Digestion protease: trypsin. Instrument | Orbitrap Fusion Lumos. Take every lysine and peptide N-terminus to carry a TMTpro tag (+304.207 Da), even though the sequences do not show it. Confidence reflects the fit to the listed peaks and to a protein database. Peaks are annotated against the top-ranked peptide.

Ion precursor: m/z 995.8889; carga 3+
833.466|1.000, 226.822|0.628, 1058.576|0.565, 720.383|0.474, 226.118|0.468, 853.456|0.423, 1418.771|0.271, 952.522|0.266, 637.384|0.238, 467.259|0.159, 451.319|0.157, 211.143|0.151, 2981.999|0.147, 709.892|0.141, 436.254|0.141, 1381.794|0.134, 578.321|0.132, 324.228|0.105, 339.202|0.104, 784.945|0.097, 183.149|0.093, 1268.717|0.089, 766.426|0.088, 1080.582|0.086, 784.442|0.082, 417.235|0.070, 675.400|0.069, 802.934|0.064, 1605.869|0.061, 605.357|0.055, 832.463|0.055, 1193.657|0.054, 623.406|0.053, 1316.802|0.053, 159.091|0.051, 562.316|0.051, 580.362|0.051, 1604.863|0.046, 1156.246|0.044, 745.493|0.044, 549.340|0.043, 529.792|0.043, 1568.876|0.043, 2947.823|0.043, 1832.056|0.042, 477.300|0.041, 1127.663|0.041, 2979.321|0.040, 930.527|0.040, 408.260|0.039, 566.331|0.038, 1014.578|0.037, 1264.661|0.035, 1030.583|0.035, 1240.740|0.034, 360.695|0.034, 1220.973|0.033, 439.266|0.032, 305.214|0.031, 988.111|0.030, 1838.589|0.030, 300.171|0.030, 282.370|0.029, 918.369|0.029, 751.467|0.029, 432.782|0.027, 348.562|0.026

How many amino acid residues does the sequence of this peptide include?
21 residues long.

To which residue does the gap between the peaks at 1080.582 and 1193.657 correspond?
gap=113.075; residue=leucine or isoleucine (L/I); residue mass=113.084

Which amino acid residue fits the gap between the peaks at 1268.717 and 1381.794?
Measured gap 113.077 versus residue mass 113.084: a match to leucine or isoleucine (L/I).

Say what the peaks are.
833.466 = b5 | 1058.576 = b7 | 720.383 = b4 | 226.118 = PQ internal | 853.456 = y5 | 1418.771 = y10 | 952.522 = y6 | 637.384 = y3 | 467.259 = PQLQ internal | 451.319 = y1 | 211.143 = LP internal | 709.892 = y10 2+ | 436.254 = LPQP internal | 1381.794 = b10 | 324.228 = PLL internal | 339.202 = LPQ internal | 183.149 = LP-CO internal | 1268.717 = b9 | 766.426 = y4 | 1080.582 = y7 | 802.934 = y11 2+ | 1605.869 = y11 iso1 | 605.357 = b3 | 1193.657 = y8 | 159.091 = immonium W | 580.362 = y2 | 1604.863 = y11 | 549.340 = PQPLL internal | 477.300 = b2 | 930.527 = b6 | 566.331 = PQLQV internal | 1030.583 = a7 | 305.214 = cleaved tag | 300.171 = LW internal

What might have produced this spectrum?
TAQDLPQPLLWPQLQVSEGEK, 99%

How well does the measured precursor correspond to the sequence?
Error -0.7 ppm vs. calculated m/z 995.8895.

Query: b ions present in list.
b2, b3, b4, b5, b6, b7, b9 and b10.

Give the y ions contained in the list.
y1, y2, y3, y4, y5, y6, y7, y8, y10 and y11.